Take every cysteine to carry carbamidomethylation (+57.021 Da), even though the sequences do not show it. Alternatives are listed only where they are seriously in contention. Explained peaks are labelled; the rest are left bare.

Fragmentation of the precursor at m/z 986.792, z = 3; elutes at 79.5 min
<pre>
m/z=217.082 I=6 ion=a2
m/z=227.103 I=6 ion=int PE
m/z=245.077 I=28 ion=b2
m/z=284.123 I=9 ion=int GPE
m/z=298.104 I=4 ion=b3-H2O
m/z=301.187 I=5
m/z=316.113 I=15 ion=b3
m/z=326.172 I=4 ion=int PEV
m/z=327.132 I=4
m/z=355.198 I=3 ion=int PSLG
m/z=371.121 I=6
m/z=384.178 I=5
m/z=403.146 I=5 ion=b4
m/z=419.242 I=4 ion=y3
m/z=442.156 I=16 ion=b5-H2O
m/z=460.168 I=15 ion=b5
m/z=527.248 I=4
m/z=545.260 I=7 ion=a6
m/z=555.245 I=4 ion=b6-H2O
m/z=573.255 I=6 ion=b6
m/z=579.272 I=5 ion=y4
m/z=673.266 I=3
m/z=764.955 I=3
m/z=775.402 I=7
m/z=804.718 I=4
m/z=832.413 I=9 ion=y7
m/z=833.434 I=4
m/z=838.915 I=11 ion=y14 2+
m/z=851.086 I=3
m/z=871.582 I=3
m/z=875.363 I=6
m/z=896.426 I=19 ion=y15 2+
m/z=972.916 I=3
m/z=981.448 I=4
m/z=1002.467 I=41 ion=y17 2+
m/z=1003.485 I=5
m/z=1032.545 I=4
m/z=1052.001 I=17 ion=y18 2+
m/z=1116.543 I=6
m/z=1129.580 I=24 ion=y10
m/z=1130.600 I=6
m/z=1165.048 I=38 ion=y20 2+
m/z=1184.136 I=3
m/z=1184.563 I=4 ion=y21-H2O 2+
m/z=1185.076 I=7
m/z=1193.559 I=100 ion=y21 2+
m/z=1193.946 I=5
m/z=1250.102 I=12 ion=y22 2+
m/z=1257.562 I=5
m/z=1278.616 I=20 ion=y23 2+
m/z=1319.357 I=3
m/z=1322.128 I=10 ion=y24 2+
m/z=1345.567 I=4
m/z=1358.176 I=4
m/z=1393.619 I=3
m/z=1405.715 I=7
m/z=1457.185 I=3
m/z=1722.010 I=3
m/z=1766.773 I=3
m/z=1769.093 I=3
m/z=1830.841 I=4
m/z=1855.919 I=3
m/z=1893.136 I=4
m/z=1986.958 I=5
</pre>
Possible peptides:
* DEASGIGPEVPDDRDFEPSLGPVCPFR (confidence 0.99)
Formula: C128H192N34O45S
Calculated mass: 2957.3502 Da
Share of listed intensity explained: 74%
Protein: Decorin (DCN, P07585)
Location: 31-57
Taxon: Homo sapiens
Measured neutral mass: 2957.354 Da
Residues the ladder does not order: D1-E2, P8-E9, P11-D12, R14-E17, P18-L20, G21-V23, P25-R27

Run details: The origin of the sample is Homo sapiens. Fragmentation technique: HCD.